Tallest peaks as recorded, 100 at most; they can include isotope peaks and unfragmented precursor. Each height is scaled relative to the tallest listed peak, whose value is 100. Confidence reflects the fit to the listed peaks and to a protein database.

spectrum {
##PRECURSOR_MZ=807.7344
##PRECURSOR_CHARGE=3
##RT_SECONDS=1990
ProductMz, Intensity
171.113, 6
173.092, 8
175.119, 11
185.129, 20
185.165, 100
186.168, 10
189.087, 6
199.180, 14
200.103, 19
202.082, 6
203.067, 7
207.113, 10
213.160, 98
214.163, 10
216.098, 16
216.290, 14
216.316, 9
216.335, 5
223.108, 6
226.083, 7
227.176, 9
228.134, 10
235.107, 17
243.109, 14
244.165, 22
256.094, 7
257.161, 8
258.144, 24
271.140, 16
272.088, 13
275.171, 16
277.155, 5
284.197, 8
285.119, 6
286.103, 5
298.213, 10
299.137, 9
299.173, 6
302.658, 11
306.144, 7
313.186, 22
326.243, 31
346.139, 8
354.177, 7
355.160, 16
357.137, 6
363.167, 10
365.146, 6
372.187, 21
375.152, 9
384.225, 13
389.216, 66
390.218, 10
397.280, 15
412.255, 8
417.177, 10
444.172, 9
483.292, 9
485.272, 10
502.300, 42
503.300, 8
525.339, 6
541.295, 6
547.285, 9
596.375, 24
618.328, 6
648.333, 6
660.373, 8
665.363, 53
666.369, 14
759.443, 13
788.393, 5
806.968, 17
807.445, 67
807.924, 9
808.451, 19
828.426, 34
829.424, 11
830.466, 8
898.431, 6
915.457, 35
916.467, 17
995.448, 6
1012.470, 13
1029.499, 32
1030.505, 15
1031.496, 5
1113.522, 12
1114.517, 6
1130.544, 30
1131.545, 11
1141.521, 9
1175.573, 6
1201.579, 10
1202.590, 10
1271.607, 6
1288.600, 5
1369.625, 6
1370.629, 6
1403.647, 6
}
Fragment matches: {"275.17": "y(2)", "389.22": "y(3)", "502.30": "y(4)", "665.36": "y(5)", "828.43": "y(6)", "915.46": "y(7)", "1029.50": "y(8)", "1130.54": "y(9)", "1201.58": "y(10)", "1403.65": "y(12)", "213.16": "b(2)", "326.24": "b(3)", "397.28": "b(4)", "525.34": "b(5)", "596.38": "b(6)", "759.44": "b(7)", "830.47": "b(8)", "257.16": "y(2)-H2O", "258.14": "y(2)-NH3", "372.19": "y(3)-NH3", "485.27": "y(4)-NH3", "648.33": "y(5)-NH3", "898.43": "y(7)-NH3", "1012.47": "y(8)-NH3", "1113.52": "y(9)-NH3", "1202.59": "b(12)-H2O", "185.17": "a(2)", "173.09": "internal-AT", "185.13": "internal-LA", "189.09": "internal-TS", "199.18": "internal-IL-CO", "200.10": "internal-AQ", "202.08": "internal-NS", "203.07": "internal-SD", "207.11": "internal-AY-CO", "216.10": "internal-TN", "227.18": "internal-IL", "228.13": "internal-LN", "235.11": "internal-AY", "243.11": "internal-NQ", "271.14": "internal-AQA", "277.16": "internal-YL", "298.21": "internal-ILA", "306.14": "internal-AYA", "313.19": "internal-LAQ", "363.17": "internal-QAY", "365.15": "internal-NSY", "375.15": "internal-ATSD", "384.23": "internal-LAQA", "186.17": "a(2) M+1", "214.16": "b(2) M+1", "390.22": "y(3) M+1", "503.30": "y(4) M+1", "666.37": "y(5) M+1", "829.42": "y(6) M+1", "916.47": "y(7) M+1", "1030.51": "y(8) M+1", "1114.52": "y(9)-NH3 M+1", "1131.55": "y(9) M+1"}
Suggested sequence: VILAQAYATSDSATNSYYLNQK, firm
Mods: none | Molecular formula: C107H165N27O37 | Calculated monoisotopic mass: 2420.1860 Da | Error: -1.9 ppm | Explained intensity: 73% | Cleavages seen: 17 of 21 | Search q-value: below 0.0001 | Protein: Endoplasmin (EmuJ_001043900, A0A068YD70) | Location: 631-652 | Organism: Echinococcus multilocularis | Neutral mass: 2420.181 Da

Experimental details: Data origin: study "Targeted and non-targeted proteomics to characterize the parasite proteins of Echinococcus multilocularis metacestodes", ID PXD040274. The origin of the sample is Echinococcus multilocularis. The sample: material: metacestode vesicle tissue; method: nanoLC C18, Q Exactive, data-dependent label-free. Protease for the digest: trypsin. Fragmentation technique: HCD.